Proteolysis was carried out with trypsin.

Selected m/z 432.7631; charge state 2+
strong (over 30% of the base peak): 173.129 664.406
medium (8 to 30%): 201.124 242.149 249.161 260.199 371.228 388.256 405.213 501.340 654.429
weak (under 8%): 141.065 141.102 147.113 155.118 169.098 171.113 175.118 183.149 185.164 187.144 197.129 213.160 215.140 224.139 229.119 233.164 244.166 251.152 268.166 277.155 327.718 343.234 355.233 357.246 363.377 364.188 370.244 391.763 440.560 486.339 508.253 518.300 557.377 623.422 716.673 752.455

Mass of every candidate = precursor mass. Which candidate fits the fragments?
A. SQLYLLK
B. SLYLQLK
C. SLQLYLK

It's B: SLYLQLK.

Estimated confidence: 0.98
Marked peaks:
y1: 147.113
a2: 173.129
b2: 201.124
internal LQ: 242.149
internal LY-CO: 249.161
y2: 260.199
internal LY: 277.155
internal LQL: 355.233
b3: 364.188
y3-H2O: 370.244
y3-NH3: 371.228
y3: 388.256
internal YLQ: 405.213
y4: 501.340
internal LYLQ: 518.300
y5: 664.406